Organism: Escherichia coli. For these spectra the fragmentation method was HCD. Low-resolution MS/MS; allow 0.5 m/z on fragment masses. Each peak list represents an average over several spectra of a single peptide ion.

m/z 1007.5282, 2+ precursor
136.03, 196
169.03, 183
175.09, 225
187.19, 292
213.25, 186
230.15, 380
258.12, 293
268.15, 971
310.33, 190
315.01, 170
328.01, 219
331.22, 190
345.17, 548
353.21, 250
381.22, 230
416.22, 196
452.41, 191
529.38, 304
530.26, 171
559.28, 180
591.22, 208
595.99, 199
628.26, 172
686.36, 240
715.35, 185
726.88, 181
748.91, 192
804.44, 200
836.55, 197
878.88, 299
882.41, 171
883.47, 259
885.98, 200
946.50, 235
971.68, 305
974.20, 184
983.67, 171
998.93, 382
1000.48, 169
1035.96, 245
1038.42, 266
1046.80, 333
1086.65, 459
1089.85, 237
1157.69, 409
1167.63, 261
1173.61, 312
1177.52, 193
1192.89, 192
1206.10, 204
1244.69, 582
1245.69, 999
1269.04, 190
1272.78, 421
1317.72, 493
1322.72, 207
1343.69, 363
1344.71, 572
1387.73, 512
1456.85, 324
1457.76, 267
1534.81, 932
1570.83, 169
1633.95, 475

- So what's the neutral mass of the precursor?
  Applying (m/z − 1.00728) × 2 yields 2013.042 Da.

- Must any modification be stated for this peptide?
  Negative.

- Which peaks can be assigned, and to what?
  b2 169.03; y1 175.09; b3 268.15; y3 331.22; b4 381.22; a5 452.41; y5 559.28; y9 971.68; precursor-H2O^2+ 998.93; y10 1086.65; y11 1157.69; y12 1272.78; y13 1387.73; y14 1534.81; y15 1633.95

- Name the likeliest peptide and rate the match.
  1. APVIVFDDADIEAVVEGVR 99%

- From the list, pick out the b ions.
  b2, b3 and b4.